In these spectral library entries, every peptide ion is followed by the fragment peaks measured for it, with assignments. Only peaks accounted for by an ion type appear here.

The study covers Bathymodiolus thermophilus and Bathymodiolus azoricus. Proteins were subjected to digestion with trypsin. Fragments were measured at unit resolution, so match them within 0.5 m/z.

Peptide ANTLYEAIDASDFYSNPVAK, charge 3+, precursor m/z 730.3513
528.34[286] y5
545.26[137] b5-H2O
615.37[616] y6
616.41[216] y6 13C
657.12[400] y12(2+)
675.31[190] b6-NH3
778.43[999] y7
779.46[393] y7 13C
788.04[626] b14(2+)
814.37[180] y15(2+)
831.57[243] b15(2+)
858.43[150] b8-H2O
876.61[300] b8
877.60[170] b8 13C
879.61[336] b16-H2O(2+)
888.65[190] b16(2+)
895.59[693] y16(2+)
925.47[230] y8
926.50[146] y8 13C
986.76[246] b18(2+)
1022.22[653] b19(2+)
1040.56[120] y9
1264.59[290] b12
Estimated probability: 99%

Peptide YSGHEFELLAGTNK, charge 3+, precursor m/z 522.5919
401.26[153] y4-H2O
419.25[900] y4
420.42[122] y4 13C
423.56[148] y8(2+)
482.31[289] b8(2+)
490.30[999] y5
491.40[180] y5 13C
538.76[568] b9(2+)
574.46[842] b10(2+)
603.18[313] y6 or b11(2+)
716.45[146] y7
850.36[123] b7
963.40[155] b8
Estimated probability: 99%

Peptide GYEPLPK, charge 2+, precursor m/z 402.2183
136.09[86] immonium Y
193.10[459] a2
221.14[422] b2
227.24[26] y2-NH3
244.26[107] y2
350.24[246] b3
373.81[23] y6(2+)
393.21[359] p-H2O(2+)
454.42[706] y4
455.42[43] y4 13C
560.36[102] b5
565.39[65] y5-H2O
583.40[999] y5
584.38[79] y5 13C
Estimated probability: 99%